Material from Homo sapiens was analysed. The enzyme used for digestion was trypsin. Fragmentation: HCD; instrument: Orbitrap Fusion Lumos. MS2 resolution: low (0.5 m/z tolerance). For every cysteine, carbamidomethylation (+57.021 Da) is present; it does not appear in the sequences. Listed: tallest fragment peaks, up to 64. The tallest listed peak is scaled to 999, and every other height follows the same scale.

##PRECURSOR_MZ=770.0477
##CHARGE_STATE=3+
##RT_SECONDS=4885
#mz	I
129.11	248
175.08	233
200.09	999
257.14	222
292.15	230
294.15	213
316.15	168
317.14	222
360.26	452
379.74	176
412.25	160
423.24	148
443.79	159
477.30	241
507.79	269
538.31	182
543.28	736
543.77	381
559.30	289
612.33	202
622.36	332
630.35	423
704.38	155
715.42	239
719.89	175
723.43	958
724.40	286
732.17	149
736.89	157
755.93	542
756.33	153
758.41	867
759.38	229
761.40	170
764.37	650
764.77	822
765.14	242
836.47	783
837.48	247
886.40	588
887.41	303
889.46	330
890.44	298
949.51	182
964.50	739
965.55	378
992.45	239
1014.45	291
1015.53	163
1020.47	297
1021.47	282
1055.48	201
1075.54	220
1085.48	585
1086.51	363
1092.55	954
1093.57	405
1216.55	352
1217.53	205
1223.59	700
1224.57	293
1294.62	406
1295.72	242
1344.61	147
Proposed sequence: [+43.0058]-RPDFAQQQAMQQLTFDGKR (0.80)
Neutral mass: 2307.121 Da
Peaks accounted for: 200.09 b1 | 723.43 y6 | 1092.55 y9 | 758.41 b6 | 836.47 y7 | 964.50 y8 | 543.28 b9++ | 1223.59 y10 | 764.37 precursor-H2O+++ | 886.40 b7 | 1085.48 b9 | 360.26 y3 | 630.35 b5 | 1294.62 y11 | 1093.57 y9 M+1 | 965.55 y8 M+1 | 1086.51 b9 M+1 | 1216.55 b10 | 622.36 y5 | 887.41 b7 M+1 | 1224.57 y10 M+1 | 1014.45 b8 | 559.30 b4 | 724.40 y6 M+1 | 507.79 b8++ | 837.48 y7 M+1 | 1295.72 y11 M+1 | 175.08 y1 | 759.38 b6 M+1 | 1075.54 y9-NH3 | 1217.53 b10 M+1 | 612.33 y10++ or b5-H2O | 1055.48 y18++ | 379.74 b6++ | 316.15 b5++ | 1015.53 b8 M+1 | 412.25 b3 | 443.79 b7++ | 736.89 b12++ | 1344.61 b11